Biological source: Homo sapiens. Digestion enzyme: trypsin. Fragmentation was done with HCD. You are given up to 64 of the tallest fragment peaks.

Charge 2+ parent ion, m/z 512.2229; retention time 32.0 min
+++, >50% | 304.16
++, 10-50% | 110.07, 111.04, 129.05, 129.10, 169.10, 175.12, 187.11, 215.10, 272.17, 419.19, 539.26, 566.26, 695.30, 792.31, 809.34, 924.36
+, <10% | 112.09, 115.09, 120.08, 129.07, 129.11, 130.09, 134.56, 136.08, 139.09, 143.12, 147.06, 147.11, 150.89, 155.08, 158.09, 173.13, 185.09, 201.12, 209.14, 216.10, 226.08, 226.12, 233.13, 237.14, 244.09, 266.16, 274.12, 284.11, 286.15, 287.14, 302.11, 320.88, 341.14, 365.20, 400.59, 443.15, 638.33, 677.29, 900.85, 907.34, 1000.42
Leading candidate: VDNEFDQ(+0.98)R 99%
PTMs: deamidation on Q7
Formula: C42H62N12O18
Error: +0.7 ppm
Intensity explained: 59%
Precursor neutral mass: 1022.431 Da
Residues the ladder does not order: none
Marked peaks: 175.12 is y1, 304.16 is y2, 419.19 is y3, 566.26 is y4, 695.30 is y5, 809.34 is y6, 924.36 is y7, 215.10 is b2, 158.09 is y1-17, 286.15 is y2-18, 287.14 is y2-17, 677.29 is y5-18, 792.31 is y6-17, 907.34 is y7-17, 187.11 is a2, 216.10 is int. NE-28, 226.08 is int. NE-18, 244.09 is int. NE, 112.09 is imm(R-17), 120.08 is imm(F)